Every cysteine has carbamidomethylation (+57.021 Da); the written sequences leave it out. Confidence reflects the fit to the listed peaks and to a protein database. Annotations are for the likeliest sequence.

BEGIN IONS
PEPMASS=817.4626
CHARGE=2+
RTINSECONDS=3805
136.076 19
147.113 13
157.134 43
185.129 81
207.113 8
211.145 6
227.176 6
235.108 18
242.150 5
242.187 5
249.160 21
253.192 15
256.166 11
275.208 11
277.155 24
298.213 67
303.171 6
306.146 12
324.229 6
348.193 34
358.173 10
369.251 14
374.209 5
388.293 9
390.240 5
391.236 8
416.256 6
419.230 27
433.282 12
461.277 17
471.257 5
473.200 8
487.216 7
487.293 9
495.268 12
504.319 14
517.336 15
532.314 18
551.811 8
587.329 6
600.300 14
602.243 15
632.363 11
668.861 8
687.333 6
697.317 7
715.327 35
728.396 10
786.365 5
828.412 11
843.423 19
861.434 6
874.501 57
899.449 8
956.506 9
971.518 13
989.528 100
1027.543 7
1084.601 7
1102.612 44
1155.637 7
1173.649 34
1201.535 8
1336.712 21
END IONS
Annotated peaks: y1 (147.113), y2 (275.208), y3 (388.293), y4 (517.336), y5 (632.363), y8 (874.501), y9 (989.528), y9(2+) (495.268), y10 (1102.612), y10(2+) (551.811), y11 (1173.649), y11(2+) (587.329), y12 (1336.712), y12(2+) (668.861), b2 (185.129), b3 (298.213), b4 (461.277), b5 (532.314), y9-H2O (971.518), y10-H2O (1084.601), y11-H2O (1155.637), a2 (157.134), a4 (433.282), a5 (504.319), internal-YA-CO (207.113), internal-LL (227.176), internal-YA (235.108), internal-LK (242.187), internal-LY-CO (249.160), internal-LY (277.155), internal-LYA (348.193), internal-N[Deamidated]GGK (358.173), internal-LLY (390.240), immonium Y (136.076)
Putative peptide: ALLYAIN[Deamidated]GGKDELKK
Estimated confidence: 50%
Close rivals: ALLYAIN[Deamidated]GGKDEIKK [50%]
Neutral mass: 1632.911 Da

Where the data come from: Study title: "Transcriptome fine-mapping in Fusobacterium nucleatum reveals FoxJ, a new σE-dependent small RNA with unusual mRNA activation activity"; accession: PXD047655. Taxon: Fusobacterium nucleatum subsp. nucleatum ATCC 23726. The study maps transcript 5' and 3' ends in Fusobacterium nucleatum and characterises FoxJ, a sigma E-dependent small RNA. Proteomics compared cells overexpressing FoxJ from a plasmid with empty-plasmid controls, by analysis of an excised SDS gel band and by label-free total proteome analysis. The sample: strain: ATCC 23726; material: cells; genome: NZ_CP028109.1. Digestion enzyme: trypsin. Which instrument and fragmentation? Orbitrap Fusion and HCD.